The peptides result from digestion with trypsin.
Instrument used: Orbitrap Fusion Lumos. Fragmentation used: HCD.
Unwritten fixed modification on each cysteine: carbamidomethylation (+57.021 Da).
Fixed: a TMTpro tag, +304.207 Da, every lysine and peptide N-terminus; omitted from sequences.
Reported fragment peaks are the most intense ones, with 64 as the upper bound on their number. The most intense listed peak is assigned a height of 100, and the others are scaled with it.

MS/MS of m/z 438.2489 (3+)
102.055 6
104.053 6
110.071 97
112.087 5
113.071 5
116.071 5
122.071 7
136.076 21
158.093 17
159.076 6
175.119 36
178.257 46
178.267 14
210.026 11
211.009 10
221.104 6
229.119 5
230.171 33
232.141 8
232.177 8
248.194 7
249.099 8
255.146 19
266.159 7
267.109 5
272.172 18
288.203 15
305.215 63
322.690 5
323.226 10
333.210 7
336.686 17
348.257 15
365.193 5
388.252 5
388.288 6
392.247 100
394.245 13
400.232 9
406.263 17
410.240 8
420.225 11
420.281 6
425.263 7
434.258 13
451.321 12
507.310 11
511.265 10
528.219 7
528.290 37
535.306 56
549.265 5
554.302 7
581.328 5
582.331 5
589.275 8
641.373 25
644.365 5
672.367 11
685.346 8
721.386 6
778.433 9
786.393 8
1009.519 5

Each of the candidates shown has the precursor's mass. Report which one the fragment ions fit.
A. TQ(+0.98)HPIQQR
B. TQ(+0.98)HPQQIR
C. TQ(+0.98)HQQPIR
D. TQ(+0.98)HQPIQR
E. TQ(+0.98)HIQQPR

Option E, TQ(+0.98)HIQQPR. Totals of matched b and y ions: 7 for A, 8 for B, 8 for C, 7 for D and 10 for E.

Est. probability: 0.99
Fragment ions: 110.071 = immonium H, 112.087 = immonium R-17, 158.093 = y1-17, 175.119 = y1, 255.146 = y2-17, 272.172 = y2, 305.215 = whole tag, 336.686 = b3^2, 400.232 = y3, 406.263 = b1, 507.310 = a2, 511.265 = y4-17, 528.290 = y4, 535.306 = b2, 641.373 = y5, 644.365 = a3, 672.367 = b3, 778.433 = y6